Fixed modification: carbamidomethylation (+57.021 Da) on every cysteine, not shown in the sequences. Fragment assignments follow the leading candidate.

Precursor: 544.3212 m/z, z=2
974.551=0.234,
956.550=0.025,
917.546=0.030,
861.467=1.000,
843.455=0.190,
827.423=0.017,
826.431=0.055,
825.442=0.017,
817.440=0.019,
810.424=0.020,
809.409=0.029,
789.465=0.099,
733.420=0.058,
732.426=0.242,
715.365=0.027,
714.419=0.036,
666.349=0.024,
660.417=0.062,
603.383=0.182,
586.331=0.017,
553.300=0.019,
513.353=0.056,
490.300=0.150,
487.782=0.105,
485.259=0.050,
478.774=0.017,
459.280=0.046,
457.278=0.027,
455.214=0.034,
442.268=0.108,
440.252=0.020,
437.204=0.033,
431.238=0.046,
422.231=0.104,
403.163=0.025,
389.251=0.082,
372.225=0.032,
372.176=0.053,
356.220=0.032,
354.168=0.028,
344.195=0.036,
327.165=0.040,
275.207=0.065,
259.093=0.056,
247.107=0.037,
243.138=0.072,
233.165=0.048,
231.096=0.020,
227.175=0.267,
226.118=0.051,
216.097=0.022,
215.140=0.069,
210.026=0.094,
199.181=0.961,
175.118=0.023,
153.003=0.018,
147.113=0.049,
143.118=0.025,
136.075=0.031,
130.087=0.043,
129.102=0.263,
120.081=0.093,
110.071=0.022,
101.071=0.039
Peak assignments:
- y1 +K, 147.113
- y2 +K, 275.207
- y3 +N, 389.251
- y4 +T, 490.300
- y5 +L, 603.383
- y6 +E, 732.426
- y7 +E, 861.467
- y7++, 431.238
- y8 +I, 974.551
- y8++, 487.782
- b2 +II, 227.175
- b3 +E, 356.220
- b4 +E, 485.259
- y1-H2O, 129.102
- y1-NH3, 130.087
- y3-NH3, 372.225
- y6-H2O, 714.419
- y7-H2O, 843.455
- y7-H2O++, 422.231
- y8-H2O, 956.550
- y8-H2O++, 478.774
- a2, 199.181
- internal-LT, 215.140
- internal-TN, 216.097
- internal-EE-CO, 231.096
- internal-EE, 259.093
- internal-TNK, 344.195
- internal-IEE-H2O, 354.168
- internal-IEE, 372.176
- internal-LTNK, 457.278
Proposed sequence: IIEELTNKK (prob. 0.99)
Error: -0.6 ppm
Observed mass: 1086.628 Da
Order not shown by the fragments: none

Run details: Protease for the digest: trypsin. Data were collected with HCD fragmentation on Q Exactive.